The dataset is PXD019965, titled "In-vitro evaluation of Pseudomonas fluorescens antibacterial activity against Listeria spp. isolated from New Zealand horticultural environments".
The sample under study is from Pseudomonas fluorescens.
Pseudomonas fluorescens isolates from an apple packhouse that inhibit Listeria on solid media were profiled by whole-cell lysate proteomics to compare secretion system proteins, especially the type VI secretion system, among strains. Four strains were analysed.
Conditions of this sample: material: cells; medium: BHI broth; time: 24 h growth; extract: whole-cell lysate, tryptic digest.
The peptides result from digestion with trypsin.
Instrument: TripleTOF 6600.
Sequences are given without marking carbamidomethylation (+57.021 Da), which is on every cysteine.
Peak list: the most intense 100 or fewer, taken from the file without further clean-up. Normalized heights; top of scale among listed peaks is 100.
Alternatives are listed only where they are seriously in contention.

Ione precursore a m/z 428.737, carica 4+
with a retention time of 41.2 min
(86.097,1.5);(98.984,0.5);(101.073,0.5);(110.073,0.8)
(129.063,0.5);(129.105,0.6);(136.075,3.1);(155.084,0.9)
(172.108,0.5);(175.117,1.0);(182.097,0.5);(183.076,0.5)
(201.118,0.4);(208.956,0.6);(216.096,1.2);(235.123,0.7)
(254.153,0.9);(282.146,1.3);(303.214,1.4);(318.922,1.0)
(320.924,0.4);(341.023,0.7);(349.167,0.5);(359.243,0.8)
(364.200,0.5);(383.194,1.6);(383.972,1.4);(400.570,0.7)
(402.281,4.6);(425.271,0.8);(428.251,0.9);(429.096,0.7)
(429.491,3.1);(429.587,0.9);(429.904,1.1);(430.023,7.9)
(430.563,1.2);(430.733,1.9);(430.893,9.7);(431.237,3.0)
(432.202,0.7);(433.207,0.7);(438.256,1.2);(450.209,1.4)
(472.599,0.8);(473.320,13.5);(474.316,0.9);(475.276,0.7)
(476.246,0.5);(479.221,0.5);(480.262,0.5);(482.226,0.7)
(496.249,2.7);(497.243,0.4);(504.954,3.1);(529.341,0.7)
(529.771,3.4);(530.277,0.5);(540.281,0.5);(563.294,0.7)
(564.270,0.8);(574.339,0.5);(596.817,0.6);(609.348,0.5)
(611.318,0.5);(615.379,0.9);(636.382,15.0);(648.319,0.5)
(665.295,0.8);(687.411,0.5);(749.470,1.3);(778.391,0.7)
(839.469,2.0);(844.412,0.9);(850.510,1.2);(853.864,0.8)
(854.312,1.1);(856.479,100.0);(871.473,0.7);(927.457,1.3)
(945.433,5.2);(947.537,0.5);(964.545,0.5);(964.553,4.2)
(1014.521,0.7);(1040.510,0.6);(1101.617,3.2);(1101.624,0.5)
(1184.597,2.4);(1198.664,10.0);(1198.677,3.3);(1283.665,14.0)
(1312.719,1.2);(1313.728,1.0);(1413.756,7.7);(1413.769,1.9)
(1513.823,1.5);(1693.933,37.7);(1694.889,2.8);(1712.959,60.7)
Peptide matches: {"QAVTNPHNTLYAVKR": "99%"}
Chemical formula: C75H122N24O22
Explained intensity: 23%
Backbone bonds with an ion: 13 of 14
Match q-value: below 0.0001
Ions assigned: 636.38: y_5, 473.32: y_4, 1198.66: y_10, 1413.76: y_12, 402.28: y_3, 964.55: y_8, 529.77: b_10-18^2, 1101.62: y_9, 504.95: y_13^3, 136.08: Y immonium, 496.25: b_5-18, 383.19: b_4-17, 86.10: L/I immonium, 450.21: int TNPH, 303.21: y_2, 282.15: b_3-17, 749.47: y_6, 850.51: y_7, 1312.72: y_11, 175.12: y_1, 1313.73: y_11 isotope, 844.41: b_8-18, 110.07: H immonium, 563.29: int PHNTL, 482.23: b_9^2, 172.11: a_2, 183.08: b_2-17, 530.28: b_10-18^2 isotope, 611.32: b_6, 947.54: y_8-17, 497.24: b_5-17